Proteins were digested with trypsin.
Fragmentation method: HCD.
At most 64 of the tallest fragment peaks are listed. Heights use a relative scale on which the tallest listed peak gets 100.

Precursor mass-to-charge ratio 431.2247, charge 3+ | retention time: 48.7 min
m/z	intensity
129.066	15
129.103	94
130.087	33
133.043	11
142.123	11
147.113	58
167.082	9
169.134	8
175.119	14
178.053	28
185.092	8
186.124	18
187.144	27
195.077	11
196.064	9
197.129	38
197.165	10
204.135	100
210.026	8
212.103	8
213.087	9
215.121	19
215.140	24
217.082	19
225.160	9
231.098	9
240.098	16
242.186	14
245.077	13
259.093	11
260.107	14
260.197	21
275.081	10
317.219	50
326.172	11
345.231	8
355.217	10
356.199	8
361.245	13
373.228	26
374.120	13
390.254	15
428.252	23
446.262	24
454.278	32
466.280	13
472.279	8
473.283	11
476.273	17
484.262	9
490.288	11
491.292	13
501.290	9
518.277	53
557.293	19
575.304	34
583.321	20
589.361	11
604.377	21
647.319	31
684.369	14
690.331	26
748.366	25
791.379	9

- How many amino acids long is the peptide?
  Residue count: 11.

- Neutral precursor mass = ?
  1290.652 Da, which is the difference m/z − 1.00728 multiplied by 3.

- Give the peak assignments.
    147.113 y1
  204.135 y2
  317.219 y3
  446.262 y4
  575.304 y5
  690.331 y6
  791.379 y7
  242.186 b2
  373.228 b3
  501.290 b4
  129.103 y1-H2O
  130.087 y1-NH3
  186.124 y2-H2O
  428.252 y4-H2O
  215.121 y4-NH3^2
  557.293 y5-H2O
  225.160 b2-NH3
  355.217 b3-H2O
  356.199 b3-NH3
  484.262 b4-NH3
  345.231 a3
  374.120 internal DEE

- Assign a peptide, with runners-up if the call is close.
  1. KIMQTDEEIGK	confident

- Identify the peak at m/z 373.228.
  The signal at m/z 373.228 is annotated b3: the first 3 residues (KIM), charge 1+.

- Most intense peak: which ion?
  m/z 204.135 is due to y2, that is, the last 2 residues (GK), charge 1+.